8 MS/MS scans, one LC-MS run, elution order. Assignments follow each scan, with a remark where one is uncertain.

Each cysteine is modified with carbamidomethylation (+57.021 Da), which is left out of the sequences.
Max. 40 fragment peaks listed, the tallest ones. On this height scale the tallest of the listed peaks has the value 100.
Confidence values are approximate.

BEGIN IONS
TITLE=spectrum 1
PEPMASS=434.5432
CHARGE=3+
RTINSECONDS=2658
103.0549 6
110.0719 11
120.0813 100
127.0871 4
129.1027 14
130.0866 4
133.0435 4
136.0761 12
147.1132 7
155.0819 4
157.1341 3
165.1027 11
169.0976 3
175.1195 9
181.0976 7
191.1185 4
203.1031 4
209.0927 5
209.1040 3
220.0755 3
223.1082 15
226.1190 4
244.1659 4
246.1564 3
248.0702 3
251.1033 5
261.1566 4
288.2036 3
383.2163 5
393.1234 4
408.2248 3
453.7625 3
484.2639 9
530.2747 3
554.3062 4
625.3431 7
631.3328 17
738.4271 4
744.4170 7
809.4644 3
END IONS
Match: FCSYIFTHAR (prob. 0.99)
Modifications: only the fixed ones
Chemical formula: C60H84N16O15S
Error: +4.2 ppm
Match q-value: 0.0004
From protein: Guanylate binding protein family member 6 (GBP6, A0A3Q2LTG3)
Identified fragments:
* 120.08 = imm(F)
* 631.33 = y5+
* 223.11 = internal SY-CO
* 136.08 = imm(Y)
* 110.07 = imm(H)
* 175.12 = y1+
* 484.26 = y4+
* 744.42 = y6+
* 251.10 = internal SY
* 383.22 = y3+
* 133.04 = imm(C(cam))
* 220.08 = internal CS-CO
* 248.07 = internal CS
* 246.16 = y2+
* 209.10 = internal HA

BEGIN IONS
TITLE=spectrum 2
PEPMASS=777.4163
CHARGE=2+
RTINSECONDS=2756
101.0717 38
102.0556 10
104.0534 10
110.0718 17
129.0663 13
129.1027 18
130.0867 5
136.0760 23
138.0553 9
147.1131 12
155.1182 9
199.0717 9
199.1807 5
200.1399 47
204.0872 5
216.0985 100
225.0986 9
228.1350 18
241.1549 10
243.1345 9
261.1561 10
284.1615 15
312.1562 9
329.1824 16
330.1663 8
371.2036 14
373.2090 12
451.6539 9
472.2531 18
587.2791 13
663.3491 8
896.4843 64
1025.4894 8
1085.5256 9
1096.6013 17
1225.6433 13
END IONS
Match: TNLESLPLVDTHSK (prob. 0.99)
Modifications: none
Chemical formula: C67H112N18O24
Error: +5.4 ppm
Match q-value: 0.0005
Identified fragments:
* 216.10 = b2+
* 896.48 = y8+
* 200.14 = internal NL-CO
* 228.14 = internal NL
* 472.25 = y4+
* 129.10 = y1-H2O+
* 110.07 = imm(H)
* 1096.60 = y10+
* 329.18 = b3+
* 371.20 = y3+
* 1225.64 = y11+
* 587.28 = y5+
* 147.11 = y1+
* 102.06 = imm(E)
* 225.10 = internal HS
* 312.16 = b3-NH3+
* 199.07 = b2-NH3+
* 243.13 = internal LE
* 663.35 = internal PLVDTH
* 330.17 = internal LES
* 130.09 = y1-NH3+

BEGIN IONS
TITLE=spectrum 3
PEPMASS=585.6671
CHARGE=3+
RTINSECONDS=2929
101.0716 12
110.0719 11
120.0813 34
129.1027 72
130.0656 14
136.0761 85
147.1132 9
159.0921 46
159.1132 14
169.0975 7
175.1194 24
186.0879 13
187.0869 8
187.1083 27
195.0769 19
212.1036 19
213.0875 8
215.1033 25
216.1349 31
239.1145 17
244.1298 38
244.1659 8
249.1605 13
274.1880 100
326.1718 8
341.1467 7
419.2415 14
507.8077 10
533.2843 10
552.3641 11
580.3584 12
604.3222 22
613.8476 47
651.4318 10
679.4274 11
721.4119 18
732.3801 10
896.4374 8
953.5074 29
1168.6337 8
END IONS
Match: VDVSKPDLTAALRDVR (prob. 0.90)
Modifications: none
Chemical formula: C75H131N23O25
Error: +6.2 ppm
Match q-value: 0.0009
Identified fragments:
* 274.19 = y2+
* 613.85 = y11++
* 244.13 = internal TAA
* 187.11 = a2+
* 215.10 = b2+
* 175.12 = y1+
* 721.41 = y13++
* 507.81 = y9++
* 326.17 = internal PDL

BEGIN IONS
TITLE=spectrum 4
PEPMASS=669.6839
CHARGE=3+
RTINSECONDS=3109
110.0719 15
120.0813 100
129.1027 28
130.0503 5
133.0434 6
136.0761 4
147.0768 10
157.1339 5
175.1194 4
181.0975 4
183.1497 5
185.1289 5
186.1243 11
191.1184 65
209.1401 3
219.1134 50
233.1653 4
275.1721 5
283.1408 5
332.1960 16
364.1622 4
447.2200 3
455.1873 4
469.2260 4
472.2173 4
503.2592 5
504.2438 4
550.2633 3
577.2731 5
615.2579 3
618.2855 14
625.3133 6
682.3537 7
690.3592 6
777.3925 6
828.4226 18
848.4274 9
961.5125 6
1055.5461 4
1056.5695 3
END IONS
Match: AFLASPEHVNLPINGN[+0.9840]GKQ (prob. 0.80); else AFLASPEHVNLPIN[+0.9840]GNGKQ (prob. 0.10)
The peaks do not settle the modification site.
From protein: Glutathione S-transferase (LOC100053249, F6VSN2)
Identified fragments (best match):
* 120.08 = imm(F)
* 191.12 = a2+
* 219.11 = b2+
* 828.42 = y8+
* 332.20 = b3+
* 110.07 = imm(H)
* 618.29 = y6+
* 186.12 = internal GK
* 147.08 = y1+
* 690.36 = internal PEHVNL
* 130.05 = y1-NH3+
* 185.13 = internal LA
* 275.17 = y2+
* 157.13 = internal LA-CO
* 577.27 = internal PEHVN
* 1055.55 = y10+
* 364.16 = internal PEH
* 504.24 = y5+
* 447.22 = y4+

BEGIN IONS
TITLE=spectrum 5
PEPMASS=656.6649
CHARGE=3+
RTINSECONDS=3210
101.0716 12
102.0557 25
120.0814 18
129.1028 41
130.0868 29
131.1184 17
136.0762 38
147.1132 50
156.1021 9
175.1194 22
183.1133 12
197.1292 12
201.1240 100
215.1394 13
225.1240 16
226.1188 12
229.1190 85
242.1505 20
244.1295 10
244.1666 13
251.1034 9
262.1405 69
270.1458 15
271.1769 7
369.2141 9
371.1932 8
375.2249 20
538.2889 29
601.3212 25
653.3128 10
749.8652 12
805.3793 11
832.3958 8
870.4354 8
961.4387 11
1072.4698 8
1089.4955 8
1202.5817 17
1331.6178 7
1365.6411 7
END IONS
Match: VELQELNDRFAN[+0.9840]YIDK (prob. 0.85); else another sequence or form (prob. 0.15)
Modifications: deamidation on N12
Chemical formula: C87H134N22O30
Error: +4.7 ppm
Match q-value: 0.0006
From protein: Vimentin (VIM, F7B5C4)
Identified fragments:
* 201.12 = a2+
* 229.12 = b2+
* 262.14 = y2+
* 147.11 = y1+
* 129.10 = y1-H2O+
* 136.08 = imm(Y)
* 130.09 = y1-NH3+
* 538.29 = y4+
* 102.06 = imm(E)
* 242.15 = internal LQ
* 375.22 = y3+
* 120.08 = imm(F)
* 749.87 = y12++
* 101.07 = imm(Q)
* 805.38 = y13-NH3++
* 653.31 = y5+
* 244.13 = y2-H2O+
* 870.44 = y14++
* 371.19 = internal ELQ

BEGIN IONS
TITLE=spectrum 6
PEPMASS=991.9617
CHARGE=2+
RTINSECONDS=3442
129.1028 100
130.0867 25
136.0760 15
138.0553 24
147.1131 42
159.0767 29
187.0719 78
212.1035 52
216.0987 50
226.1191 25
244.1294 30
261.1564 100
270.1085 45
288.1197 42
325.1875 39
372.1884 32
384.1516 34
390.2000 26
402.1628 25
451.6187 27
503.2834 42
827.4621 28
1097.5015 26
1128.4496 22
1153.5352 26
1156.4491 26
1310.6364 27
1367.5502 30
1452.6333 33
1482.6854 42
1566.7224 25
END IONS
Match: DATNVGDEGGFAPNILENK with a sodium ion in place of a proton (+21.982 Da) (unlocalised) (prob. 0.90)
Identified fragments:
* 261.16 = y2+
* 129.10 = y1-H2O+
* 187.07 = b2+
* 212.10 = internal PN
* 216.10 = internal TN
* 270.11 = b3-H2O+
* 288.12 = b3+
* 503.28 = y4+
* 147.11 = y1+
* 1482.69 = y14+
* 325.19 = internal PNI
* 384.15 = b4-H2O+
* 372.19 = y3-H2O+
* 1367.55 = b14+
* 244.13 = y2-NH3+
* 159.08 = a2+
* 827.46 = y7+
* 1310.64 = y12+
* 1156.45 = b12+
* 390.20 = y3+
* 402.16 = b4+
* 130.09 = y1-NH3+

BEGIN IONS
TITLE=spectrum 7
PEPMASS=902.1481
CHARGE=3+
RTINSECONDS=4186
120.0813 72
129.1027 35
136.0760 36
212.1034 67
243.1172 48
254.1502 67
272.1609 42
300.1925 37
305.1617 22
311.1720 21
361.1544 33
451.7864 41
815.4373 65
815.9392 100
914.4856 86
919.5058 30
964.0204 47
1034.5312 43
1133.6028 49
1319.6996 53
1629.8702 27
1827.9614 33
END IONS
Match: LTGMAFRVPTPNVSVVDLTCRLEK at M+1 (prob. 0.90)
Modifications: only the fixed ones
Chemical formula: C118H199N33O35S2
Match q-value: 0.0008
Identified fragments:
* 815.94 = y14++ M+1
* 914.49 = y16++
* 120.08 = imm(F)
* 212.10 = internal PN
* 254.15 = b3-H2O+
* 815.44 = y14++
* 1319.70 = y11+
* 1133.60 = y9+
* 964.02 = y17++
* 1034.53 = y8+
* 272.16 = b3+
* 129.10 = y1-H2O+
* 361.15 = internal TGMA
* 1827.96 = y16+
* 919.51 = y7+
* 1629.87 = y14+
* 311.17 = internal PNV

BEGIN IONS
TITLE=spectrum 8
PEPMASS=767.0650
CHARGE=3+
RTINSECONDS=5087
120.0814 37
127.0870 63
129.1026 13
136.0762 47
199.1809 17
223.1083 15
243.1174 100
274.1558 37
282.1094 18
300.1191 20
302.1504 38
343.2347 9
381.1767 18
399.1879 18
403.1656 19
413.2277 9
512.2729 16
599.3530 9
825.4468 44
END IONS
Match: [+26.0157]-DGTVLCELINGLYPEGQAPVK (prob. 0.35); else another sequence or form (prob. 0.65)
Identified fragments:
* 136.08 = imm(Y)
* 825.45 = y8+
* 300.12 = b3+
* 403.17 = internal LCE
* 282.11 = b3-H2O+
* 381.18 = b4-H2O+
* 399.19 = b4+
* 512.27 = b5+
* 129.10 = y1-H2O+
* 599.35 = y6+
* 413.23 = y8++
* 343.23 = y3+

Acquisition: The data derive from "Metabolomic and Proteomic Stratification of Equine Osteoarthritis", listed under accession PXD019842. Organism: Equus caballus. The peptides result from digestion with trypsin. Measured on Q Exactive.